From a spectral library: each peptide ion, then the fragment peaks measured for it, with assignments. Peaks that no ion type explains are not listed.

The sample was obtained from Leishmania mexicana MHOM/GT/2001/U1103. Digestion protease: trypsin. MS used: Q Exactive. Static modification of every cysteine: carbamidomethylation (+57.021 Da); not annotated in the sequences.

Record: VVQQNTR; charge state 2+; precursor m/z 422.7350
-----
[72.082]=100 = immonium V;
[84.045]=17 = immonium Q-NH3;
[101.072]=14 = immonium Q;
[112.087]=2 = immonium R-NH3;
[171.149]=52 = a2;
[175.119]=17 = y1;
[199.145]=8 = b2;
[228.135]=2 = internal VQ;
[276.166]=13 = y2;
[314.663]=10 = y5-H2O++;
[315.158]=3 = y5-NH3++;
[390.208]=5 = y3;
[413.729]=2 = precursor-H2O++;
[414.225]=2 = precursor-NH3++;
[518.268]=15 = y4;
[628.316]=2 = y5-H2O;
[629.300]=9 = y5-NH3;
[646.327]=31 = y5;
[745.401]=3 = y6
-----
Estimated probability: 0.99

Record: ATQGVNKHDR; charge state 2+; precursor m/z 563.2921
-----
[84.045]=18 = immonium Q-NH3;
[84.082]=11 = immonium K-NH3;
[101.072]=63 = immonium Q;
[110.072]=75 = immonium H;
[112.087]=4 = immonium R-NH3;
[145.098]=35 = a2;
[155.082]=18 = b2-H2O;
[175.119]=100 = y1;
[283.142]=2 = b3-H2O;
[290.147]=5 = y2;
[358.173]=8 = b4;
[413.219]=17 = y7++;
[427.207]=37 = y3;
[468.248]=7 = y8-H2O++;
[468.741]=52 = y8-NH3++;
[477.249]=26 = y8++;
[527.770]=7 = y9++;
[555.296]=19 = y4;
[669.342]=41 = y5;
[768.405]=10 = y6;
[808.407]=7 = y7-NH3;
[825.431]=86 = y7;
[953.488]=25 = y8
-----
Estimated probability: 0.99

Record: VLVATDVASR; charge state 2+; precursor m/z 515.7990
-----
[72.082]=99 = immonium V;
[86.097]=99 = immonium L/I;
[143.118]=11 = internal VA-CO;
[158.092]=3 = y1-NH3;
[171.113]=9 = internal VA;
[175.119]=29 = y1;
[185.165]=100 = a2;
[213.160]=76 = b2;
[312.227]=5 = b3;
[333.189]=5 = y3;
[387.186]=3 = internal VATD;
[432.257]=30 = y4;
[547.284]=10 = y5;
[648.330]=27 = y6;
[701.356]=4 = y7-H2O;
[719.368]=57 = y7;
[818.435]=63 = y8;
[931.513]=4 = y9
-----
Estimated probability: 0.99

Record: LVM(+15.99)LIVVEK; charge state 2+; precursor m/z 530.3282
-----
[84.045]=6 = immonium E-H2O;
[84.082]=16 = immonium K-NH3;
[86.097]=100 = immonium L/I;
[102.055]=6 = immonium E;
[129.103]=17 = y1-H2O;
[130.087]=10 = y1-NH3;
[147.113]=15 = y1;
[185.165]=43 = a2;
[213.160]=14 = b2;
[227.175]=3 = internal LI;
[233.132]=5 = internal M(+15.99)L-CO;
[247.112]=2 = internal VM(+15.99);
[258.145]=7 = y2-H2O;
[261.128]=6 = internal M(+15.99)L;
[276.156]=8 = y2;
[326.245]=4 = internal LIV;
[360.196]=9 = b3;
[374.211]=10 = internal M(+15.99)LI;
[375.223]=11 = y3;
[473.281]=5 = b4;
[474.292]=12 = y4;
[587.379]=5 = y5;
[700.458]=7 = y6;
[783.494]=8 = y7-CH4SO;
[847.495]=8 = y7
-----
Estimated probability: 0.99

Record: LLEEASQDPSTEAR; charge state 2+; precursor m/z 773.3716
-----
[158.093]=2 = y1-NH3;
[175.119]=17 = y1;
[199.181]=30 = a2;
[215.140]=1 = internal LE-CO;
[227.176]=19 = b2;
[231.099]=2 = internal TE;
[241.081]=4 = internal EE-H2O;
[243.135]=6 = internal LE;
[246.156]=10 = y2;
[259.093]=6 = internal EE;
[312.119]=2 = internal EEA-H2O;
[313.116]=2 = internal SQD-H2O;
[330.131]=4 = internal EEA;
[331.126]=3 = internal SQD;
[356.221]=4 = b3;
[372.180]=3 = internal LEE;
[443.215]=2 = internal LEEA;
[642.322]=2 = y6-H2O;
[643.309]=3 = y6-NH3;
[660.333]=100 = y6;
[775.358]=13 = y7;
[903.412]=6 = y8;
[990.450]=29 = y9;
[1061.488]=19 = y10;
[1190.529]=12 = y11;
[1319.573]=11 = y12
-----
Estimated probability: 0.99

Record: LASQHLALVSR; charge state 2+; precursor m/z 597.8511
-----
[84.045]=7 = immonium Q-NH3;
[86.097]=77 = immonium L/I;
[101.071]=18 = immonium Q;
[110.072]=53 = immonium H;
[157.134]=26 = a2;
[175.119]=28 = y1;
[185.128]=38 = b2;
[223.156]=3 = internal HL-CO;
[251.152]=12 = internal HL;
[262.150]=6 = y2;
[353.157]=10 = internal SQH;
[361.218]=6 = y3;
[398.245]=38 = y7++;
[453.767]=6 = y8-NH3++;
[474.302]=17 = y4;
[505.792]=17 = y9++;
[509.286]=8 = a5;
[537.279]=18 = b5;
[541.311]=12 = y10++;
[545.341]=84 = y5;
[658.425]=100 = y6;
[795.483]=61 = y7;
[1010.567]=18 = y9
-----
Estimated probability: 0.99